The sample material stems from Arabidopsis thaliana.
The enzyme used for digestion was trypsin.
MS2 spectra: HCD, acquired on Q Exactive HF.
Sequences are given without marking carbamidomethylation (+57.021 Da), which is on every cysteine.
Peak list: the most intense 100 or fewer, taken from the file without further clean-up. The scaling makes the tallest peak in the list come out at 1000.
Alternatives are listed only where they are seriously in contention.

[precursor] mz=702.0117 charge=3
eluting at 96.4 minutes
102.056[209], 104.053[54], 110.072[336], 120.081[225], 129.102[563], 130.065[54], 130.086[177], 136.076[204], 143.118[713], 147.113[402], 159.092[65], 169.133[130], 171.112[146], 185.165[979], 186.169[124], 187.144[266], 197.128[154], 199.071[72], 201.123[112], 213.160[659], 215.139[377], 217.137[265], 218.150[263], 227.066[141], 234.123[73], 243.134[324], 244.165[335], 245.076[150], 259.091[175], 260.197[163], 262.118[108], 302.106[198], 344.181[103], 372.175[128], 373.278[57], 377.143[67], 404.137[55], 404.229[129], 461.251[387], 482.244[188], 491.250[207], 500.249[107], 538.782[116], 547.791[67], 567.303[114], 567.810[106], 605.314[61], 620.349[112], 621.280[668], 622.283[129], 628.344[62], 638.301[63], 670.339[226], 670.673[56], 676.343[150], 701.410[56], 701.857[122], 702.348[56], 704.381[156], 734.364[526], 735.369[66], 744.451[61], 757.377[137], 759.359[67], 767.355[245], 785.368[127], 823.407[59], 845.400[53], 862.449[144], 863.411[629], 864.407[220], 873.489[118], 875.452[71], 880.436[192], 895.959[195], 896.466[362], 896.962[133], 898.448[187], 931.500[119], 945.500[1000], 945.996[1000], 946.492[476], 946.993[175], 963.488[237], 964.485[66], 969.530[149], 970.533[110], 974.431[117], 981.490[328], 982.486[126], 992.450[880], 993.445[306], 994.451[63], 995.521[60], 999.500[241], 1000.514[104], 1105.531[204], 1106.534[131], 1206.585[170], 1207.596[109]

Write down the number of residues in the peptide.
The peptide is 18 residues long.

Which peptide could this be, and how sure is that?
EDESKPVITLEELCGWAK (0.99)

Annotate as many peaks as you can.
102.056 a1, 129.102 y1-H2O, 130.086 y1-NH3, 147.113 y1, 159.092 imm(W), 201.123 y2-NH3, 218.150 y2, 227.066 b2-H2O, 245.076 b2, 344.181 internal TLE, 372.175 internal LEE, 404.137 internal CGW, 404.229 y3, 461.251 y4, 491.250 b9-H2O(2+), 500.249 b9(2+), 547.791 b10-H2O(2+), 621.280 y5, 622.283 y5 isotope, 734.364 y6, 735.369 y6 isotope, 767.355 b7-H2O, 785.368 b7, 845.400 y7-H2O, 863.411 y7, 864.407 y7 isotope, 880.436 b8-H2O, 898.448 b8, 974.431 y8-H2O, 981.490 b9-H2O, 982.486 b9-H2O isotope, 992.450 y8, 993.445 y8 isotope, 994.451 y8 2nd isotope, 999.500 b9, 1105.531 y9, 1106.534 y9 isotope, 1206.585 y10, 1207.596 y10 isotope
Further peaks fit a co-eluting peptide: LVVSLRGDEPYEELEILK, charge 3, m/z 701.38; its peaks: 213.160 b2, 260.197 y2, 373.278 y3, 744.451 y6, 873.489 y7, 969.530 b9